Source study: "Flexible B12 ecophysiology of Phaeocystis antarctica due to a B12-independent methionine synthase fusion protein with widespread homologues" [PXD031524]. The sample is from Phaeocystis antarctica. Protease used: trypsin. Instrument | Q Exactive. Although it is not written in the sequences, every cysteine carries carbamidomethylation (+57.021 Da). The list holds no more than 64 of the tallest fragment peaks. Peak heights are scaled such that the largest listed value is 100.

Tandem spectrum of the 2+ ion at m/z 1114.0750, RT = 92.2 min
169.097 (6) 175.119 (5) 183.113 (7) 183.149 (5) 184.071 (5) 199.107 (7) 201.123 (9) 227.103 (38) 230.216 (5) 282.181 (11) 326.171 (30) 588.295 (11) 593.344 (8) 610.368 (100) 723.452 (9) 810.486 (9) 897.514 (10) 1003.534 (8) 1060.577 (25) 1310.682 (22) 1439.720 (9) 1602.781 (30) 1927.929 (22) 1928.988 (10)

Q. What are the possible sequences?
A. VTVPEVYESYYSSLPPLQR
Assignment confidence: firm

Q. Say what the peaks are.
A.
| m/z | ion |
|---|---|
| 175.119 | y1 |
| 183.113 | b2-H2O |
| 199.107 | internal PE-CO |
| 201.123 | b2 |
| 227.103 | internal PE |
| 282.181 | b3-H2O |
| 326.171 | internal VPE |
| 593.344 | y5-NH3 |
| 610.368 | y5 |
| 723.452 | y6 |
| 810.486 | y7 |
| 897.514 | y8 |
| 1060.577 | y9 |
| 1310.682 | y11 |
| 1439.720 | y12 |
| 1602.781 | y13 |
| 1927.929 | y16 |